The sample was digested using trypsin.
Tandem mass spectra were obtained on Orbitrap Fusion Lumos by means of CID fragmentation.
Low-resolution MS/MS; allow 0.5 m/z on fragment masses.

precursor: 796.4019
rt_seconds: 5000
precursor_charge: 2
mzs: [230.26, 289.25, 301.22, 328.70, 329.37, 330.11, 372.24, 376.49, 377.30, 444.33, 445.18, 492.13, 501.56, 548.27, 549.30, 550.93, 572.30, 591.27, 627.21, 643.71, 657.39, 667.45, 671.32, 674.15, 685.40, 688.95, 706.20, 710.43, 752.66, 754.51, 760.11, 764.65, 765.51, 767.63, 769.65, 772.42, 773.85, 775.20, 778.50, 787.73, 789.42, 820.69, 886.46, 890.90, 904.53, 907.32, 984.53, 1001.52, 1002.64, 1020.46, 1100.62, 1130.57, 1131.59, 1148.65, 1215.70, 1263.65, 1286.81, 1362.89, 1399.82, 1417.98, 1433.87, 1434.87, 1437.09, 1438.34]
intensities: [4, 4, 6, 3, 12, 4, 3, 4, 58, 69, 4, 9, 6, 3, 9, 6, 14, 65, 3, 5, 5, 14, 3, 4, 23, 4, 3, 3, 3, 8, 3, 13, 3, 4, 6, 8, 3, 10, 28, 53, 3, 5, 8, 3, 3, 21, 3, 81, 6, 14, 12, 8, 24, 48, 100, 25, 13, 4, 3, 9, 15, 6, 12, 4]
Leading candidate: (+229.16)-VDQLSNDVN(+0.98)AMR - confident
Modified residues: a TMT 6/10/11-plex tag on the N-terminus and deamidation on N9; Formula: C62[13C]4H111N18[15N]O24S; Calculated monoisotopic mass: 1590.7875 Da; Cleavages seen: 11 of 11; Order not shown by the fragments: none
What each peak is:
mz,ion
377.30,y(3)
492.13,y(4)
591.27,y(5)
907.32,y(8)
1020.46,y(9)
1148.65,y(10)
1263.65,y(11)
329.37,b(1)
444.33,b(2)
572.30,b(3)
685.40,b(4)
772.42,b(5)
886.46,b(6)
1001.52,b(7)
1100.62,b(8)
1215.70,b(9)
1286.81,b(10)
1417.98,b(11)
289.25,y(2)-NH3
1130.57,y(10)-H2O
1131.59,y(10)-NH3
667.45,b(4)-H2O
754.51,b(5)-H2O
984.53,b(7)-NH3
1399.82,b(11)-H2O
301.22,a(1)
657.39,a(4)
787.73,prec-H2O(2+)
445.18,b(2)+i